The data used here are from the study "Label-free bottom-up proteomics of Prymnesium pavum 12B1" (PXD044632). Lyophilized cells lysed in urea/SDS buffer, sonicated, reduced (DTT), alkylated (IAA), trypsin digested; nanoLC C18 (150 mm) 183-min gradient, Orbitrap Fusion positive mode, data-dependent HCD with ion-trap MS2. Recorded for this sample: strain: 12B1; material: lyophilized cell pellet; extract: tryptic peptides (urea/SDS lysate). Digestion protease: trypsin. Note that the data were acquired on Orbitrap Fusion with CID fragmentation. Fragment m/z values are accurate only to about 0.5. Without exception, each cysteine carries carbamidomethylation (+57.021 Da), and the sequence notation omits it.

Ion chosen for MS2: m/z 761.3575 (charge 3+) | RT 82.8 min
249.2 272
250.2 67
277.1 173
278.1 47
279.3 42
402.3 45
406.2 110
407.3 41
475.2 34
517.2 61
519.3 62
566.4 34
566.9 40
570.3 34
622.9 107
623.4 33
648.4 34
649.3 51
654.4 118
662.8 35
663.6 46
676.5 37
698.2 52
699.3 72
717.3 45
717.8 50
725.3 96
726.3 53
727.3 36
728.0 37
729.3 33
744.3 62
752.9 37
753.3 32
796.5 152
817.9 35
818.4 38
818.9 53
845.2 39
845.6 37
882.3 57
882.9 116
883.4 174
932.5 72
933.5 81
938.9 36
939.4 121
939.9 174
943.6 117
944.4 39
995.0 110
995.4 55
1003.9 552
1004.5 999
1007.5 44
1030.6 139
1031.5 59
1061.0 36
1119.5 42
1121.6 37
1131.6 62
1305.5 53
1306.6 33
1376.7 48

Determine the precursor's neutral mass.
2281.051 Da, the result of (m/z minus 1.00728) times 3.

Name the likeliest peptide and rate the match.
YIEIETTGEKGESFESFTSK (near certain)

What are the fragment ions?
- 698.2: y6
- 845.6: y7
- 932.5: y8
- 817.9: y15^2
- 882.3: y16^2
- 939.4: y17^2
- 1003.9: y18^2
- 277.1: b2
- 406.2: b3
- 519.3: b4
- 648.4: b5
- 249.2: a2
- 407.3: b3 iso1

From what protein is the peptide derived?
ADF-H domain-containing protein (AB1Y20_012498, A0AB34ILJ6), residues 50 to 69.

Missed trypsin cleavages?
1, located after K10.